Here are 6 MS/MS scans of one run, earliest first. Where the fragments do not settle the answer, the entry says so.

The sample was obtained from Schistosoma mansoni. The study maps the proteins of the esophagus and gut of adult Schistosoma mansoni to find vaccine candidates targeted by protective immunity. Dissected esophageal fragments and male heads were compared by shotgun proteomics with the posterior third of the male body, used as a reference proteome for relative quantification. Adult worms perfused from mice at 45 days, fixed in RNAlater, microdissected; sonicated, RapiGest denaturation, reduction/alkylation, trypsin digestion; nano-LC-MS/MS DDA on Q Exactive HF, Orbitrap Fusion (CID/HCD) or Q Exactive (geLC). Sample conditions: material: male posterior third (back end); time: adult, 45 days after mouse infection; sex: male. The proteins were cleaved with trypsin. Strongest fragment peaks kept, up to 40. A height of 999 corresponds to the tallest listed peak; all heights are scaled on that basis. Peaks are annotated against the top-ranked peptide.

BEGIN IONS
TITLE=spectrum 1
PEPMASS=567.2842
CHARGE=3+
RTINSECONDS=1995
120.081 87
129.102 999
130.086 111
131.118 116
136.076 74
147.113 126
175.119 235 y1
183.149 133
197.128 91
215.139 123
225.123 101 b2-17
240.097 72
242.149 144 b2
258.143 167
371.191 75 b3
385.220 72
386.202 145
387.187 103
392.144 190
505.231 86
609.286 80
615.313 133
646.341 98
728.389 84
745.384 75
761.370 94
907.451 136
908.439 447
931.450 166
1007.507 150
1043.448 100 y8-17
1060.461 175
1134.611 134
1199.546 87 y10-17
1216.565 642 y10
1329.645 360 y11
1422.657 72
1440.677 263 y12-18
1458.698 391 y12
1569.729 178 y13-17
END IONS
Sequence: LQQ[+0.9840]IGVENNEENRR (very likely); or LQQIGVENNEENRR selected as M+1 (long shot)
Formula: C68H114N24O27
Precursor mass error: +1.3 ppm
Intensity explained: 36%
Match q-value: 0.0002
Source protein: Fructose-bisphosphate aldolase (P53442)

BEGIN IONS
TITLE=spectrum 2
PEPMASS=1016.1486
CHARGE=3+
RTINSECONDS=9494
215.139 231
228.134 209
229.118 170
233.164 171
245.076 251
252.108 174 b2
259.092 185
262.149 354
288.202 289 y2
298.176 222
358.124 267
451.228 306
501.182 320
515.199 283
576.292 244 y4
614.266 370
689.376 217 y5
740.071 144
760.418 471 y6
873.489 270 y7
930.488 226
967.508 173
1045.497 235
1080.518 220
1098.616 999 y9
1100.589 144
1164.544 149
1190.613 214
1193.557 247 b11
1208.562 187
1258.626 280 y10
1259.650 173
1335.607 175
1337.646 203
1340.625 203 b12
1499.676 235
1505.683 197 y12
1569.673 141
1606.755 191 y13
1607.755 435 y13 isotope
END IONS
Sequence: HNINGSILDDNFVTSC[+57.0215]C[+57.0215]PQLALC[+57.0215]QLR selected as M+1 (very likely)
Formula: C127H205N39O42S3
Intensity explained: 41%
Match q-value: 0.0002

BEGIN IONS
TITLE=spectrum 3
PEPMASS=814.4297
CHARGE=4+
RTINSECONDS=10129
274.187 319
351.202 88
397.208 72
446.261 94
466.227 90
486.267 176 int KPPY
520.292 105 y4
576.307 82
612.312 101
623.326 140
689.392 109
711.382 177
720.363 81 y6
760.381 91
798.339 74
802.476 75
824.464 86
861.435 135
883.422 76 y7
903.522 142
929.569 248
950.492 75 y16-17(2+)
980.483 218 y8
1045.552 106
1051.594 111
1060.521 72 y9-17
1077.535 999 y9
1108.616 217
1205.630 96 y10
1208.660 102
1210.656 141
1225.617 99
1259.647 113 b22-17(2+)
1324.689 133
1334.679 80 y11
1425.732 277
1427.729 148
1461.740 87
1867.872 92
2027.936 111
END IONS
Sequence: AASQAVKPFFYQDILQLEKPPYAETPFR (very likely)
Formula: C154H228N36O42
Precursor mass error: +2.6 ppm
Intensity explained: 36%
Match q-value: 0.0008
Source protein: fumarate hydratase (G4VB23)
Termini: one end was not made by the enzyme

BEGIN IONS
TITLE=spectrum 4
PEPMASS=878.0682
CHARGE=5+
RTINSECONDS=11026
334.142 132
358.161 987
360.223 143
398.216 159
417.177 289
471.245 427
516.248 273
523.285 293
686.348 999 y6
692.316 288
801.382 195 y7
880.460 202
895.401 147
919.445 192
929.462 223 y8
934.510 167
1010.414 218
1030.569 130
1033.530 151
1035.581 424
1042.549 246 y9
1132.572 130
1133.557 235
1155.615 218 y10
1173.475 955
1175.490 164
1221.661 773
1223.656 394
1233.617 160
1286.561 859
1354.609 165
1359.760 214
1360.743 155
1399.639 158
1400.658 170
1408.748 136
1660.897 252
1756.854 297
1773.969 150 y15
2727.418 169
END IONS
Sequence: YQLADHITDLQAAVKPQLAGQHLVDVYQILLKDPEGEVR selected as M+2 (long shot); or YQ[+0.9840]LADHITDLQAAVKPQLAGQHLVDVYQILLKDPEGEVR selected as M+1 (long shot); or YQLADHITDLQ[+0.9840]AAVKPQLAGQHLVDVYQILLKDPEGEVR selected as M+1 (long shot); or YQLADHITDLQAAVKPQLAGQHLVDVYQ[+0.9840]ILLKDPEGEVR selected as M+1 (long shot)

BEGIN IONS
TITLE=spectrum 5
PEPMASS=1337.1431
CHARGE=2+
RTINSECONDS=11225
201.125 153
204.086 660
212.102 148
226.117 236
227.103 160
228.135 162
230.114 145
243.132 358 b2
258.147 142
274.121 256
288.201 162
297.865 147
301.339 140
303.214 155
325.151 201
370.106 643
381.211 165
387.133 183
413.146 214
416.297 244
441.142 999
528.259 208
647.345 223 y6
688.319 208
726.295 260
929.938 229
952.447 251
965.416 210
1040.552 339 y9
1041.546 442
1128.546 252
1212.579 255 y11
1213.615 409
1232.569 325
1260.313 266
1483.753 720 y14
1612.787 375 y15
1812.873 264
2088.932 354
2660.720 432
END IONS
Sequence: LEAMDN[+0.9840]GKTVESALGDVFFAAQTTR selected as M+1 (very likely)
Formula: C115H182N30O41S
Intensity explained: 19%

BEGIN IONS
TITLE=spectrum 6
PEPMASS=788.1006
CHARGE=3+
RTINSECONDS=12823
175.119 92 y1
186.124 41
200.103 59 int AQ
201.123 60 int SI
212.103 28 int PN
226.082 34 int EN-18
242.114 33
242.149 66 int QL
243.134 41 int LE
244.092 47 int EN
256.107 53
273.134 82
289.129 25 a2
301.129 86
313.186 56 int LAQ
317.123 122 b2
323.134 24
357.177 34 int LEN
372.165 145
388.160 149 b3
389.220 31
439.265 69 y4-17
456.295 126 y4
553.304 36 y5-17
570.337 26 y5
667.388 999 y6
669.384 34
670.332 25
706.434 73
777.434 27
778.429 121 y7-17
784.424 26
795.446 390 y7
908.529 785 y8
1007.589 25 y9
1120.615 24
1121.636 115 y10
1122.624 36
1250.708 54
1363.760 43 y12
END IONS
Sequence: NW[+15.9949]AVSILAQLENVIQPNPALR (likely)